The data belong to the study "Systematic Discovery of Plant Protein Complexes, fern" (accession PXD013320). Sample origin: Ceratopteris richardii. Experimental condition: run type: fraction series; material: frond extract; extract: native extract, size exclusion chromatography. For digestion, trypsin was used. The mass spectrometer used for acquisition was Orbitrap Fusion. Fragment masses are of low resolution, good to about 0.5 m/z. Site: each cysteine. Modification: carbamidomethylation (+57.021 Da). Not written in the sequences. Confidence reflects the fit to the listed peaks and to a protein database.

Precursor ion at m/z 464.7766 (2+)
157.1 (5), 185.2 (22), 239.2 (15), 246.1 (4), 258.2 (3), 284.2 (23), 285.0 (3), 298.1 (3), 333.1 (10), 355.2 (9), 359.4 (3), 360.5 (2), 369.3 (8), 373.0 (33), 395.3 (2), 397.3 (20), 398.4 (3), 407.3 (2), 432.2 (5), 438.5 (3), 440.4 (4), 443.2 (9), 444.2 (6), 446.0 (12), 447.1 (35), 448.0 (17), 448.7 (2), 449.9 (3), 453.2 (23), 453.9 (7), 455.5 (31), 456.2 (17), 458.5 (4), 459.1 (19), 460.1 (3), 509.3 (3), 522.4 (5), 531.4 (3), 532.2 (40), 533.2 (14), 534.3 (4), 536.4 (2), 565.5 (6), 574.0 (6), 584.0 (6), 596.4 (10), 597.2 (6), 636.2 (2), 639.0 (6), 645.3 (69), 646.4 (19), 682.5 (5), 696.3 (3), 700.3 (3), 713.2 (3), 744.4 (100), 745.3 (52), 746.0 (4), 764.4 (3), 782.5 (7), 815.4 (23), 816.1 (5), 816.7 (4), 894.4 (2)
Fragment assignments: 744.4 y7, 645.3 y6, 745.3 y7 13C, 532.2 y5, 373.0 y7++, 455.5 parent-H2O++, 815.4 y8, 284.2 b3, 185.2 b2, 397.3 b4, 646.4 y6 13C, 533.2 y5 13C, 596.4 b6, 333.1 y3, 443.2 y4-H2O, 369.3 a4, 782.5 b8, 157.1 a2, 398.4 b4 13C, 764.4 b8-H2O
Suggested sequence: IAVLAQGEK
Match probability: 99%
Mods: none; Formula: C41H73N11O13; Calculated mass: 927.5389 Da; Mass error: -0.3 ppm; Intensity explained: 63%; Cleavages seen: 6 of 8; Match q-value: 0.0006; Organism: Ceratopteris richardii